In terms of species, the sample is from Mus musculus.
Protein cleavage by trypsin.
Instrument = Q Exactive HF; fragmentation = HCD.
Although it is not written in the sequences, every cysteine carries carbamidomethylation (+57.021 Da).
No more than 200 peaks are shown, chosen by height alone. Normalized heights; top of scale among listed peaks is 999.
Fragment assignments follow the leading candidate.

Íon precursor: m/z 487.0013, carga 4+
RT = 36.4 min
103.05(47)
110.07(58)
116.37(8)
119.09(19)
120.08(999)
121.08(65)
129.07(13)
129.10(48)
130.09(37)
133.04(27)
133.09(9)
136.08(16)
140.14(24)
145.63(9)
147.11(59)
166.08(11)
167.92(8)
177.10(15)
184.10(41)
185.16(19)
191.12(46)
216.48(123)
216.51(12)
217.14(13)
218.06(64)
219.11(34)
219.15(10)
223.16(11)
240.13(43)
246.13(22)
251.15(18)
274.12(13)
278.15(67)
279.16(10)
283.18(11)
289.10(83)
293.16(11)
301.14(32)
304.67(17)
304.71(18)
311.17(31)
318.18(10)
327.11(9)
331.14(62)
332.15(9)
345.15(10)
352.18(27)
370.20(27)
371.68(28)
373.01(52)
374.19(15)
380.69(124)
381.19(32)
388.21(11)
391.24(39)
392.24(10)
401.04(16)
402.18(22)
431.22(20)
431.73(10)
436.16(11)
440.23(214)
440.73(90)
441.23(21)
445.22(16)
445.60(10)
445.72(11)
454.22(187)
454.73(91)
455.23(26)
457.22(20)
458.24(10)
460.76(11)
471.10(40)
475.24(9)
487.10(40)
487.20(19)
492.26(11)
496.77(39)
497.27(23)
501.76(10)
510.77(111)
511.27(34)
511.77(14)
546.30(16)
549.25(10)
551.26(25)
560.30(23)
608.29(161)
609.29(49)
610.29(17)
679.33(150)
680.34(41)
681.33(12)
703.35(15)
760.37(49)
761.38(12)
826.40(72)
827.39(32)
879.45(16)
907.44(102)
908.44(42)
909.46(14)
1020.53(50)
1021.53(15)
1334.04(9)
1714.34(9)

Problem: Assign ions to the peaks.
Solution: Imm-H at 110.07 | Imm-F at 120.08 | Imm-F M+1 at 121.08 | int(AG) at 129.07 | y1-H2O+ at 129.10 | y1-NH3+ at 130.09 | Imm-C(cam) at 133.04 | y1+ at 147.11 | int(FA-CO) at 191.12 | int(GC) at 218.06 | int(FA) at 219.11 | a2+ at 223.16 | int(CL-CO) at 246.13 | b2+ at 251.15 | int(CL) at 274.12 | y2+ at 278.15 | y2+ M+1 at 279.16 | int(AGC) at 289.10 | int(GCL) at 331.14 | int(GCL) M+1 at 332.15 | b5++ at 352.18 | b3-H2O+ at 370.20 | b6-H2O++ at 371.68 | b6++ at 380.69 | b6++ M+1 at 381.19 | b3+ at 388.21 | y3+ at 391.24 | y3+ M+1 at 392.24 | int(AGCL) at 402.18 | int(FAGC) at 436.16 | b7-H2O++ at 445.22 | b7++ at 454.22 | b7++ M+1 at 454.73 | b7++ M+2 at 455.23 | b4+ at 475.24 | b8-H2O++ at 501.76 | b8++ at 510.77 | b8++ M+1 at 511.27 | b8++ M+2 at 511.77 | y4+ at 551.26 | b9++ at 560.30 | y5+ at 608.29 | y5+ M+1 at 609.29 | y5+ M+2 at 610.29 | y6+ at 679.33 | b5+ at 703.35 | b6+ at 760.37 | b6+ M+1 at 761.38 | y7+ at 826.40 | y7+ M+1 at 827.39 | a7+ at 879.45 | b7+ at 907.44 | b7+ M+1 at 908.44 | b8+ at 1020.53 | b8+ M+1 at 1021.53

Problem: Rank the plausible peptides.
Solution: HLHSK(succ)GFLVFAGCLMK
Probability: 99%

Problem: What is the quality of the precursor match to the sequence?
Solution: Taking 487.0010 as the calculated m/z, the error equals +0.6 ppm.

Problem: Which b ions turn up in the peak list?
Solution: b2, b3, b4, b5, b6, b7, b8 and b9.

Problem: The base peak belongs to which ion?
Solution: Peak m/z 120.08 -> Imm-F: the immonium ion of phenylalanine.